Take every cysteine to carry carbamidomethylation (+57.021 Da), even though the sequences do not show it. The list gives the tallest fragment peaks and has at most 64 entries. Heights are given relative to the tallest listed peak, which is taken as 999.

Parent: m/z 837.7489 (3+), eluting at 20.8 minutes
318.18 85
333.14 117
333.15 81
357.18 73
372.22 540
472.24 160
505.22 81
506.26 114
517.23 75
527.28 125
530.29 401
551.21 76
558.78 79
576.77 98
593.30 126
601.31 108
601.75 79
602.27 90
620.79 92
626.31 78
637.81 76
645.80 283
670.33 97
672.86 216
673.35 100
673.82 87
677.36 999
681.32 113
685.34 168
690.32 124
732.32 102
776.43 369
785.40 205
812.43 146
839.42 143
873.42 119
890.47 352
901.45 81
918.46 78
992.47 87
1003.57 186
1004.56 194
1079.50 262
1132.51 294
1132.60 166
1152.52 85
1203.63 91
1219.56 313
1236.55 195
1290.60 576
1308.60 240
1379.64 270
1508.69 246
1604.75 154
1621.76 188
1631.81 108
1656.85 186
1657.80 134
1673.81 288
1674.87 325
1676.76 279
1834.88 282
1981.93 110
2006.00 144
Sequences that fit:
- FIGTSSLDGNSASAAEINVFGTPAGK [99%]
Elemental formula: C109H171N29O39 | Share of listed intensity explained: 58% | Species: Akkermansia muciniphila | Neutral mass: 2510.225 Da | Residues the ladder does not order: F1-G3, T4-S5, L7-N10, A12-A14, G21-T22, P23-K26
Assigned peaks: b_3 at 318.18, internal EIN at 357.18, y_4 at 372.22, b_5 at 506.26, y_6 at 530.29, b_6 at 593.30, y_7 at 677.36, y_8 at 776.43, y_9 at 890.47, b_10 at 992.47, y_10 at 1003.57, b_11 at 1079.50, b_12-H2O at 1132.51, y_11 at 1132.60, y_12 at 1203.63, b_13-H2O at 1219.56, b_14-H2O at 1290.60, b_14 at 1308.60, b_15 at 1379.64, b_16 at 1508.69, b_17-NH3 at 1604.75, b_17 at 1621.76, y_18-NH3 at 1673.81, b_19 at 1834.88, b_20 at 1981.93, y_21 at 2006.00

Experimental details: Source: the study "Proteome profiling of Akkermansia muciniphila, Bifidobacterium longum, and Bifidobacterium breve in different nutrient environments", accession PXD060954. The sample was sourced from Akkermansia muciniphila ATCC BAA-835. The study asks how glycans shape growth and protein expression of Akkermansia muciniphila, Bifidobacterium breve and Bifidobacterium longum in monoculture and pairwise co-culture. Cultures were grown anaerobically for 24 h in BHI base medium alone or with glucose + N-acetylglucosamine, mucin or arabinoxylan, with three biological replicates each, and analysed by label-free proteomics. Sample details: strain: ATCC BAA-835; treatment: monoculture; medium: BHI base medium; material: cell pellet; time: 24 h. The digesting enzyme was trypsin. Measured on timsTOF Pro.